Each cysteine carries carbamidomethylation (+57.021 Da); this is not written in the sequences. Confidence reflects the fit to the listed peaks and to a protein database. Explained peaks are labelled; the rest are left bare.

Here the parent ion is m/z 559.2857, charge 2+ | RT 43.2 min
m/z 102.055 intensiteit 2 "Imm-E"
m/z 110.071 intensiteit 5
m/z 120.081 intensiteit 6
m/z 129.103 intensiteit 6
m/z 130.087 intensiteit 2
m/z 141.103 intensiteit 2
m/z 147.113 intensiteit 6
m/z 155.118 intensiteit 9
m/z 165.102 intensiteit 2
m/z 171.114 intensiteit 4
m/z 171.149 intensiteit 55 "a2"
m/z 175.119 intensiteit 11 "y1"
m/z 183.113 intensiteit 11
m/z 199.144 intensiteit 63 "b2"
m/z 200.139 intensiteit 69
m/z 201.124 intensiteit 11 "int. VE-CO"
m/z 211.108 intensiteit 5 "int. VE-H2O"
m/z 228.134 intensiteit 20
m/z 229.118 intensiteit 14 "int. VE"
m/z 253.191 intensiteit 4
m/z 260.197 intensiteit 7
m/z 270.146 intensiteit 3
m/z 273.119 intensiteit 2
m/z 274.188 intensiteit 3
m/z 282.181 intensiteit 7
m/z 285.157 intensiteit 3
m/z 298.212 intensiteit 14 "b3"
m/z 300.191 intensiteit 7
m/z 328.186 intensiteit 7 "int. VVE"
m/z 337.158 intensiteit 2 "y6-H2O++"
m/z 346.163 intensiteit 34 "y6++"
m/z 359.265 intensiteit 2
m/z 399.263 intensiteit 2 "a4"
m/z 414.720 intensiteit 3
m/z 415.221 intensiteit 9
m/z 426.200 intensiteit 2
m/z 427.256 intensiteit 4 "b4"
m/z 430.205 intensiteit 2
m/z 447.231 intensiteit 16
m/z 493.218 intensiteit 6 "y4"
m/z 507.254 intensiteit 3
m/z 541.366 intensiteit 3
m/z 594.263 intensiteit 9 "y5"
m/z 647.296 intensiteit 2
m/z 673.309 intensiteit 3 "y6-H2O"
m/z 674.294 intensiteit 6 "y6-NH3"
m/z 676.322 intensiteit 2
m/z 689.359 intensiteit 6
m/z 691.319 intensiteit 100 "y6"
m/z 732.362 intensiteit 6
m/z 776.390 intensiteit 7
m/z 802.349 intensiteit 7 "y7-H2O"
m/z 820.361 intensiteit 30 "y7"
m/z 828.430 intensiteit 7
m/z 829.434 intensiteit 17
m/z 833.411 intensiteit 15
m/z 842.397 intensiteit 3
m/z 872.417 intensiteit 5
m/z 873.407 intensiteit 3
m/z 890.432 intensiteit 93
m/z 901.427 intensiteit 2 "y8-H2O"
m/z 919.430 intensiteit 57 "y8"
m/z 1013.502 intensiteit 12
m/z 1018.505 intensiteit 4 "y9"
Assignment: VVVEPTGTCR
Estimated probability: 0.99
Modifications: only the fixed ones
Formula: C46H80N14O16S
Precursor mass error: -2.6 ppm
Explained intensity: 53%
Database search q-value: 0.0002
Observed mass: 1116.557 Da
Order not fixed by the main ion series: G7-C9

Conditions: Digestion of the proteins employed trypsin. Fragmentation method: HCD.